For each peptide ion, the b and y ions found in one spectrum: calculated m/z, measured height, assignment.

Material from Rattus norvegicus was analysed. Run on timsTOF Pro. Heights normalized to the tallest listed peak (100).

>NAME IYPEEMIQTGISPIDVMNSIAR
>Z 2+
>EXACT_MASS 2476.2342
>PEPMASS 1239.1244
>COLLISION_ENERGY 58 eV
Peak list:
1202.620 = 100 "y11" / 1004.476 = 76 "b8" / 876.417 = 70 "b7" /
1105.523 = 67 "b9" / 246.156 = 65 "y2" / 763.333 = 63 "b6" /
277.155 = 62 "b2" / 1473.773 = 59 "y14" / 374.207 = 58 "b3" /
632.293 = 58 "b5" / 1162.545 = 52 "b10" / 1362.661 = 50 "b12" /
446.272 = 48 "y4" / 905.451 = 48 "y8" / 691.356 = 47 "y6" /
1315.704 = 43 "y12" / 1115.588 = 41 "y10" / 560.315 = 34 "y5" /
790.424 = 31 "y7" / 1018.535 = 23 "y9" / 1372.725 = 22 "y13" /
1275.629 = 9 "b11" / 1601.832 = 9 "y15"

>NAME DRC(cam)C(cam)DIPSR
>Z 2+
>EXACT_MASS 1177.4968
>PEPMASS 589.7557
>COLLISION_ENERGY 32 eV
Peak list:
472.288 = 100 "y4" / 707.224 = 64 "b5" / 359.204 = 21 "y3" /
592.197 = 19 "b4" / 820.308 = 18 "b6" / 587.315 = 17 "y5" /
272.135 = 16 "b2" / 907.376 = 13 "y7" / 1004.392 = 10 "b8" /
262.151 = 6 "y2" / 747.345 = 6 "y6"

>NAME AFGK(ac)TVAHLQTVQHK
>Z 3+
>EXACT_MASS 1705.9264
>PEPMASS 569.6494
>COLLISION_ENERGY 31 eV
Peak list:
744.918 = 100 "y13²⁺" / 631.354 = 40 "y11²⁺" / 716.407 = 18 "y12²⁺" /
853.489 = 16 "y7" / 740.405 = 16 "y6" / 612.346 = 12 "y5" /
818.452 = 11 "y14²⁺" / 531.296 = 11 "y9²⁺" / 284.172 = 10 "y2" /
1061.585 = 10 "y9" / 495.778 = 10 "y8²⁺" / 580.830 = 9 "y10²⁺" /
990.548 = 8 "y8" / 219.113 = 6 "b2" / 446.240 = 4 "b4" /
412.230 = 4 "y3" / 547.287 = 4 "b5" / 427.248 = 3 "y7²⁺" /
427.730 = 3 "b8²⁺" / 548.301 = 3 "b10²⁺" / 646.356 = 3 "b6" /
1295.711 = 3 "b12" / 598.825 = 3 "b11²⁺" / 276.134 = 2 "b3" /
1160.653 = 2 "y10" / 967.536 = 2 "b9" / 370.706 = 2 "y6²⁺" /
780.918 = 2 "b14²⁺" / 511.299 = 2 "y4" / 854.452 = 1 "b8" /
1261.701 = 1 "y11" / 717.393 = 1 "b7" / 1196.642 = 1 "b11" /
1423.769 = 1 "b13" / 1095.595 = 1 "b10"

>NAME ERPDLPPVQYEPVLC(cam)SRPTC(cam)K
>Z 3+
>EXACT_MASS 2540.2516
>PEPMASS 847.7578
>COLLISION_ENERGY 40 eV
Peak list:
662.830 = 100 "b11²⁺" / 598.309 = 82 "b10²⁺" / 403.214 = 65 "b7²⁺" /
1022.521 = 65 "y17²⁺" / 904.489 = 62 "b8" / 908.408 = 53 "y7" /
516.777 = 44 "b9²⁺" / 1019.015 = 44 "b17²⁺" / 498.231 = 31 "b4" /
1217.613 = 28 "y10" / 1032.547 = 26 "b9" / 611.315 = 18 "b5" /
748.377 = 18 "y6"

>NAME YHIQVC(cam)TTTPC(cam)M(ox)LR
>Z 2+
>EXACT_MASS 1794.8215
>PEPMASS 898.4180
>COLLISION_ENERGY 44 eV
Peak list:
301.130 = 100 "b2" / 414.214 = 94 "b3" / 1254.564 = 72 "y10" /
542.272 = 58 "b4" / 995.465 = 53 "y8" / 801.371 = 51 "b6" /
692.322 = 46 "y5" / 894.417 = 46 "y7" / 641.341 = 41 "b5" /
1155.495 = 39 "y9" / 902.419 = 25 "b7" / 793.370 = 16 "y6" /
1382.623 = 12 "y11"

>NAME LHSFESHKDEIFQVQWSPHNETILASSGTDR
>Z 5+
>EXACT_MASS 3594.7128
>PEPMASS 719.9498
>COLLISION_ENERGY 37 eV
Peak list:
693.316 = 100 "y7" / 622.279 = 80 "y6" / 799.884 = 75 "b13²⁺" /
614.293 = 64 "b5" / 838.384 = 63 "b7" / 605.778 = 59 "b10²⁺" /
701.325 = 57 "b6" / 391.194 = 56 "y3" / 1081.506 = 56 "b9" /
806.400 = 56 "y8" / 792.884 = 55 "y15²⁺" / 949.953 = 55 "y17²⁺" /
735.854 = 54 "b12²⁺" / 1258.114 = 52 "y22²⁺" / 1098.529 = 50 "b18²⁺" /
338.182 = 47 "b3" / 1006.487 = 45 "b16²⁺" / 541.257 = 44 "b9²⁺" /
1193.593 = 44 "y21²⁺" / 913.447 = 43 "b15²⁺" / 662.320 = 42 "b11²⁺" /
535.247 = 40 "y5" / 999.487 = 36 "y18²⁺" / 1339.125 = 34 "b22²⁺" /
1210.549 = 32 "b10" / 1470.701 = 32 "b12" / 849.418 = 32 "b14²⁺" /
1020.532 = 31 "y10" / 251.150 = 26 "b2" / 1288.601 = 23 "b21²⁺" /
749.368 = 20 "y14²⁺" / 448.215 = 16 "y4"

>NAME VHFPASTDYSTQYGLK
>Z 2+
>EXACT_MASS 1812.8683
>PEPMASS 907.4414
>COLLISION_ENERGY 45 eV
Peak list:
384.203 = 100 "b3" / 317.218 = 85 "y3" / 796.420 = 63 "y7" /
1018.463 = 52 "b9" / 237.135 = 45 "b2" / 639.325 = 45 "b6" /
1105.495 = 40 "b10" / 552.293 = 38 "b5" / 1175.558 = 38 "y10" /
855.400 = 32 "b8" / 1334.601 = 32 "b12" / 959.483 = 31 "y8" /
1577.748 = 29 "y14" / 709.388 = 18 "y6" / 1430.680 = 10 "y13"

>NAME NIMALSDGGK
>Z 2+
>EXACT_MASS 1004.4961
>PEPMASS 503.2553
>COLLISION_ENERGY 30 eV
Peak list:
778.376 = 100 "y8" / 647.336 = 62 "y7" / 576.299 = 40 "y6" /
463.215 = 32 "y5" / 359.175 = 19 "b3" / 376.183 = 19 "y4" /
228.134 = 14 "b2" / 261.156 = 11 "y3" / 430.212 = 10 "b4" /
891.460 = 10 "y9" / 630.328 = 7 "b6" / 543.296 = 5 "b5"

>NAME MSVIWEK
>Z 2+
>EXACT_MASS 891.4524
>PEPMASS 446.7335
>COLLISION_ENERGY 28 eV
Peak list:
575.319 = 100 "y4" / 462.235 = 78 "y3" / 276.155 = 56 "y2" /
431.232 = 42 "b4" / 761.419 = 33 "y6" / 674.387 = 28 "y5" /
617.312 = 20 "b5"

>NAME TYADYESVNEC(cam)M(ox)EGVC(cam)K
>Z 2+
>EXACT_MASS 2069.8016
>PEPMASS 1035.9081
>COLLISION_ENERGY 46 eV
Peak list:
899.342 = 100 "y7" / 1028.385 = 87 "y8" / 265.118 = 73 "b2" /
1142.427 = 71 "y9" / 406.212 = 63 "y3" / 451.182 = 59 "b4" /
592.276 = 59 "y5" / 614.246 = 56 "b5" / 463.233 = 52 "y4" /
1620.634 = 50 "y13" / 1043.432 = 39 "b9" / 1328.528 = 36 "y11" /
1172.474 = 33 "b10" / 743.288 = 29 "b6" / 929.389 = 28 "b8" /
739.311 = 24 "y6" / 1241.496 = 23 "y10" / 336.155 = 20 "b3" /
830.320 = 17 "b7" / 1457.571 = 9 "y12" / 1479.540 = 9 "b12"

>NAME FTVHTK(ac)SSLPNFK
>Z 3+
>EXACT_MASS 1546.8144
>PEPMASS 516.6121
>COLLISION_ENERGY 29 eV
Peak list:
422.222 = 100 "b7²⁺" / 505.277 = 81 "y4" / 378.706 = 66 "b6²⁺" /
650.356 = 64 "y11²⁺" / 792.425 = 62 "y7" / 627.828 = 59 "b11²⁺" /
700.880 = 51 "y12²⁺" / 600.822 = 49 "y10²⁺" / 408.224 = 42 "y3" /
294.181 = 40 "y2" / 618.361 = 40 "y5" / 249.123 = 40 "b2" /
756.404 = 40 "b6" / 485.251 = 34 "b4" / 481.769 = 33 "y8²⁺" /
930.468 = 32 "b8" / 586.298 = 28 "b5" / 1200.637 = 27 "y10" /
962.531 = 26 "y8" / 1063.578 = 25 "y9" / 1043.552 = 13 "b9" /
843.436 = 13 "b7" / 705.393 = 5 "y6"